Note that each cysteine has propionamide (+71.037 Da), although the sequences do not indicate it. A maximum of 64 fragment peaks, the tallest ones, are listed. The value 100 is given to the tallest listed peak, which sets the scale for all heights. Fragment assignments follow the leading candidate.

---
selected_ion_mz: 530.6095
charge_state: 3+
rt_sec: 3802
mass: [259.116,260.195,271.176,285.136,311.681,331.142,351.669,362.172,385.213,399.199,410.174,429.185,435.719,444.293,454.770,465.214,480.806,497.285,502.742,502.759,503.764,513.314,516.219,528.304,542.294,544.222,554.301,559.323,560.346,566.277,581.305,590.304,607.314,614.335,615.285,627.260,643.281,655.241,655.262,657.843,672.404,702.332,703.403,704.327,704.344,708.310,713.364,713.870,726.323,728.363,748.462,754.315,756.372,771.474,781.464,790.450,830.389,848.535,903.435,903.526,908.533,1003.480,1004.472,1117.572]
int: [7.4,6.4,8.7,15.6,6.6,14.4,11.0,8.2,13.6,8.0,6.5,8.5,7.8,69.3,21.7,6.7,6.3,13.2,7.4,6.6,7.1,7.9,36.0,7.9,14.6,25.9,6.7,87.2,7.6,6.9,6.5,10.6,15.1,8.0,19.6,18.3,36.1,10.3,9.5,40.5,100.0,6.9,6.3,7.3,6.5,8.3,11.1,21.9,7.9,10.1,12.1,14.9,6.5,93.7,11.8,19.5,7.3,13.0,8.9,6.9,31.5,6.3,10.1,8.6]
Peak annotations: 672.40 y6, 771.47 y7, 559.32 y5, 444.29 y4, 657.84 y12++, 908.53 y8, 454.77 y8++, 285.14 int(FH), 542.29 y5-NH3, 497.29 int(FHVI), 713.36 y13-NH3++, 271.18 y2-NH3, 614.34 y11++, 528.30 y9++, 410.17 b7++
Ranking:
* FQSGDFHVIN(+0.98)GVLR: almost certain
PTMs: deamidation on N10; Chemical formula: C72H108N20O21; Error: +4.3 ppm; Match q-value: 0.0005; Protein: Exportin-2 (CSE1L, P55060); Residues: 138-151; Species: Homo sapiens

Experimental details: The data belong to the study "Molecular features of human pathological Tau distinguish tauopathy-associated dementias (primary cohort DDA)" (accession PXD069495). The sample was obtained from Homo sapiens. Conditions of this sample: material: cerebral cortex; clinical group: chronic traumatic encephalopathy; extract: sarkosyl-insoluble fraction. Digestion was done with trypsin. Instrument: timsTOF Pro.